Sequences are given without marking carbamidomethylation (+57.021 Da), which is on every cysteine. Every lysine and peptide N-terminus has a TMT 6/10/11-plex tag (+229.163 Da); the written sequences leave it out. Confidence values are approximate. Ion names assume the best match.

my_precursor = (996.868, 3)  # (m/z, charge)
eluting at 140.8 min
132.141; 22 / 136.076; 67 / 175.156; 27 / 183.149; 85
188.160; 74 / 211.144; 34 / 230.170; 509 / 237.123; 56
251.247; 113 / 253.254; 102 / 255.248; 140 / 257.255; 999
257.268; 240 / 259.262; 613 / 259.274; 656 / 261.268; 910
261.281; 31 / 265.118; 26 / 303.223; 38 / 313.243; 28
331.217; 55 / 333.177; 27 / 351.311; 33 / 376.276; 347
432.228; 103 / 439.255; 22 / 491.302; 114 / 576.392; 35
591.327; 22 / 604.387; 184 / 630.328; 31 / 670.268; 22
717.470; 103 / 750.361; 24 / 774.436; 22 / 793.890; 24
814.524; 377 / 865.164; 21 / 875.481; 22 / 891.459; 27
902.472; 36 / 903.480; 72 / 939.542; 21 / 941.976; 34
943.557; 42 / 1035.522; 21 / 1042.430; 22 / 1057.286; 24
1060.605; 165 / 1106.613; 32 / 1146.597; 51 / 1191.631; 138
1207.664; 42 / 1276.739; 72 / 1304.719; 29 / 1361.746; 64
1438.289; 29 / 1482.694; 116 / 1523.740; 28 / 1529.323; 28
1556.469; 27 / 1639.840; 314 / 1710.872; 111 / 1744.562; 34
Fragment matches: 376.276: y1+ +K, 491.302: y2+ +D, 604.387: y3+ +L, 717.470: y4+ +L, 814.524: y5+ +P, 943.557: y6+ +E, 1207.664: y8+ +TY, 331.217: b1+ +T, 1060.605: b5+, 1191.631: b6+ +M, 1304.719: b7+ +I, 1361.746: b8+ +G, 1639.840: b10+ +YD, 1710.872: b11+ +A, 891.459: b12++ +A, 941.976: b13++ +T, 303.223: a1+, 1276.739: a7+, 439.255: PLLD internal, 136.076: imm Y, 230.170: tag ion
Ranking:
  TENKEMIGYDAATYEPLLDK (high, 99%)
Monoisotopic mass: 2987.5770 Da; Backbone bonds with an ion: 15 of 19; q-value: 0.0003; Measured neutral mass: 2987.582 Da; Order not fixed by the main ion series: E2-E5, Y9-D10

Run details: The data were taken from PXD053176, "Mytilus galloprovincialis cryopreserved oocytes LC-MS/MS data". Taxon: Mytilus galloprovincialis. Sample conditions: material: oocytes; multiplexed conditions: seawater control, DMSO 1.5 M, ethylene glycol 1.5 M, each cryoprotectant with flash freezing or monitored slow freezing; fraction: 4. Cleaved with trypsin. Spectra were acquired on LTQ Orbitrap Elite.